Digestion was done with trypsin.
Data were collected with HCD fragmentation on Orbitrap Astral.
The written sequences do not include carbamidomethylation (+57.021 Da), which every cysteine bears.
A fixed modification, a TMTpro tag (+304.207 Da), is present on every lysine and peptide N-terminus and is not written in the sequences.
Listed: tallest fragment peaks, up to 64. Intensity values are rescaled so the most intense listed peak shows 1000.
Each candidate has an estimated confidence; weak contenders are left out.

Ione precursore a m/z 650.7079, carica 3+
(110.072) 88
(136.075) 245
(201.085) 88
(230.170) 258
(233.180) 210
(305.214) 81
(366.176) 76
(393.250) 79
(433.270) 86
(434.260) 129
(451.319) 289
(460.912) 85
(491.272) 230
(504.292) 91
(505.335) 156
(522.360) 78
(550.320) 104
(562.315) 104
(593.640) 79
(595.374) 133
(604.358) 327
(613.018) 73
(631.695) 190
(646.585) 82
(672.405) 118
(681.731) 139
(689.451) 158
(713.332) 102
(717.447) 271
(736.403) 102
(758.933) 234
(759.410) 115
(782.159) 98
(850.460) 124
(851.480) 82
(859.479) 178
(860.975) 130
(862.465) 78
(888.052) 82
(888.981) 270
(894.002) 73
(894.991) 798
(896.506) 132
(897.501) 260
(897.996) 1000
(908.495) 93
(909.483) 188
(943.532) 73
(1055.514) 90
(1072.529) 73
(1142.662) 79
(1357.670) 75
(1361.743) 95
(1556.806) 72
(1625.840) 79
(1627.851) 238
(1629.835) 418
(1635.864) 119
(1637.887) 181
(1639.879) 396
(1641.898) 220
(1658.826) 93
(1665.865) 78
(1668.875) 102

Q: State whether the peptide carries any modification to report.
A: None.

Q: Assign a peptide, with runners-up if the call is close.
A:
1. EGILPERAEEAK | 99%

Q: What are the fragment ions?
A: 604.358 (b3), 451.319 (y1), 717.447 (b4), 758.933 (y11^2), 491.272 (b2), 689.451 (a4), 505.335 (y2-NH3), 434.260 (b1), 550.320 (b7^2), 504.292 (y6^2), 851.480 (y5), 305.214 (tag ion), 522.360 (y2), 943.532 (b6)

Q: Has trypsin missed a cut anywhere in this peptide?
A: missed=1; after R7.

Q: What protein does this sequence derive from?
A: Alpha-endosulfine (ENSA, O43768), residues 25 to 36.